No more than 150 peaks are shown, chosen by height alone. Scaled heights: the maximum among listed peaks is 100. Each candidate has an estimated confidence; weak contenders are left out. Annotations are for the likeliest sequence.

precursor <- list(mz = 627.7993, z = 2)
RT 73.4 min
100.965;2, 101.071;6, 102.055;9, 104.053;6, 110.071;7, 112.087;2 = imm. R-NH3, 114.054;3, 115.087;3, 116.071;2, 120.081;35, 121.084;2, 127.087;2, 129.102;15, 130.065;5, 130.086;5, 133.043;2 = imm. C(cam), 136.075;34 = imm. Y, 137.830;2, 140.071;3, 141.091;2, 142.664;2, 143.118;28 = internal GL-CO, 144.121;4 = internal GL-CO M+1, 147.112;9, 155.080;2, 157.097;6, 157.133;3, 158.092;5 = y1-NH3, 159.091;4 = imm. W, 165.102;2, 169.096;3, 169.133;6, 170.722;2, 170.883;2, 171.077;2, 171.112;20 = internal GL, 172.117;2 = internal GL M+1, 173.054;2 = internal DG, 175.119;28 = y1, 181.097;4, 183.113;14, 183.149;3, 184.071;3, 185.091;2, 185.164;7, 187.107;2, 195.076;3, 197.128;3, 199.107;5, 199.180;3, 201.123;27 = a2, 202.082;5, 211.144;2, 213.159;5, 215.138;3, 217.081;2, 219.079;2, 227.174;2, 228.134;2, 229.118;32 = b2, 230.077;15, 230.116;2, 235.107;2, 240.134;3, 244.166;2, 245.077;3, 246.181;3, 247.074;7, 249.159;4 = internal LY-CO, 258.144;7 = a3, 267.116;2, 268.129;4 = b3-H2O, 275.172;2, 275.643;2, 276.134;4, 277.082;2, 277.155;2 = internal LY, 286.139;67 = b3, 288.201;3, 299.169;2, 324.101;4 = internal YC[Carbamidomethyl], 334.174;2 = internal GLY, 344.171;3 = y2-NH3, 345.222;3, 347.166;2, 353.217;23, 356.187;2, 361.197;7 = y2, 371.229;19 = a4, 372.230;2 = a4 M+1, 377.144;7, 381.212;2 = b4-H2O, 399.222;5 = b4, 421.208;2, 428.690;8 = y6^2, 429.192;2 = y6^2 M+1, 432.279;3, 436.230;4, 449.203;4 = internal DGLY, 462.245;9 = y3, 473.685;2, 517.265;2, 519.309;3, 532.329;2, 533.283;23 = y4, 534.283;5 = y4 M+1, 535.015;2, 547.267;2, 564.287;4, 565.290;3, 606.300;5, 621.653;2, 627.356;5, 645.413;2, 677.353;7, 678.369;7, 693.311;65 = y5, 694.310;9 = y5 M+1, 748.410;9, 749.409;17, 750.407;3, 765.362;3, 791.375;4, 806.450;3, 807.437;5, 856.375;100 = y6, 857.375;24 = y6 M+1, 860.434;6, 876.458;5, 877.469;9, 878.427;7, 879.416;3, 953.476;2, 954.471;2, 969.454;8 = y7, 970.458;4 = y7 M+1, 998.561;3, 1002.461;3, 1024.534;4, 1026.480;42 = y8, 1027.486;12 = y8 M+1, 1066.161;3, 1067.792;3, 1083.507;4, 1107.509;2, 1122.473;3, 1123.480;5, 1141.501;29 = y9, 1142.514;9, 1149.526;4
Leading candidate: LDGLYC[Carbamidomethyl]ATWR
Certainty: 0.99
Mods: carbamidomethylation on C6
Calculated monoisotopic mass: 1253.5863 Da
Mass error: -1.8 ppm
Share of listed intensity explained: 58%
Bonds covered: 9 of 9
Protein's organism: Marchantia polymorpha
Precursor neutral mass: 1253.584 Da
Residues the ladder does not order: none

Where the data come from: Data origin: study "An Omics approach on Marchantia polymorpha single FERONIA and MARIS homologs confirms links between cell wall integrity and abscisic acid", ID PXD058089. Sample organism: Marchantia polymorpha. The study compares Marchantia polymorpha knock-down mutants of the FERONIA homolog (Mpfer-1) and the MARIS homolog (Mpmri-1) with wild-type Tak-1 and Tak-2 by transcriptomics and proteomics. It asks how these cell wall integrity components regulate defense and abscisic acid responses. Conditions of this sample: run type: fraction series; material: thallus with rhizoids; pooled conditions: Tak-1, Tak-2, Mpfer-1, Mpmri-1; extract: strong cation exchange fractionation; fraction: SCX fraction 8. The protease here was trypsin. The spectra come from Q Exactive Plus, and fragmentation was by HCD.